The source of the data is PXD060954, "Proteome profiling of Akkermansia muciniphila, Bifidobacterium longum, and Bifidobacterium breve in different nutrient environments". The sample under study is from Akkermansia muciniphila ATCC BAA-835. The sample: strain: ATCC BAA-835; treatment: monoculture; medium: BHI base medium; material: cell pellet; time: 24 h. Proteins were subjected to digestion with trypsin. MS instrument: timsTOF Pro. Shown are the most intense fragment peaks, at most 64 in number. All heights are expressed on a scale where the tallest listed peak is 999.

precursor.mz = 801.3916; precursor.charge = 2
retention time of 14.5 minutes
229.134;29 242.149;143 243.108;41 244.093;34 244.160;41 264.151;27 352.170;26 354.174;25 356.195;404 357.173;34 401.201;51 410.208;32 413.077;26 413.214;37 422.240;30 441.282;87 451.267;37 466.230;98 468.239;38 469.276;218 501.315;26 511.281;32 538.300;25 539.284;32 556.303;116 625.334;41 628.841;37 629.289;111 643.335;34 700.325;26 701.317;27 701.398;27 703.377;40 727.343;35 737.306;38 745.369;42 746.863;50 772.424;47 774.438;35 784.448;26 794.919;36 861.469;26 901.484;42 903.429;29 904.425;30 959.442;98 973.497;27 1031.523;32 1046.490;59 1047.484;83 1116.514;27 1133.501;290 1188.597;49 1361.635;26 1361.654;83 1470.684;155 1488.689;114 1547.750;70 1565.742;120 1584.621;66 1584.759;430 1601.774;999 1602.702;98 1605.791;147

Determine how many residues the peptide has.
Residue count: 15.

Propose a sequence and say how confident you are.
* IQNLSSGTTAYGFDK, probability 99%

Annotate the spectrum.
b2 242.15 | b3 356.20 | a4 441.28 | b4-18 451.27 | y4 466.23 | b4 469.28 | b5-18 538.30 | b5-17 539.28 | b5 556.30 | b6-18 625.33 | y5 629.29 | b6 643.34 | y6 700.33 | y9 959.44 | b10 973.50 | y10 1046.49 | y11 1133.50 | y14-18 1470.68 | y14 1488.69 | parent 1601.77

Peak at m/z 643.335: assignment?
m/z: 643.335 | Ion: b6 | Description: the first 6 residues (IQNLSS), charge 1+

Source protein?
SGNH hydrolase-type esterase domain-containing protein (Amuc_2045, B2UP84), residues 833 to 847.

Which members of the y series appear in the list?
y4, y5, y6, y9, y10, y11 and y14.

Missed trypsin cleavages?
No site was missed.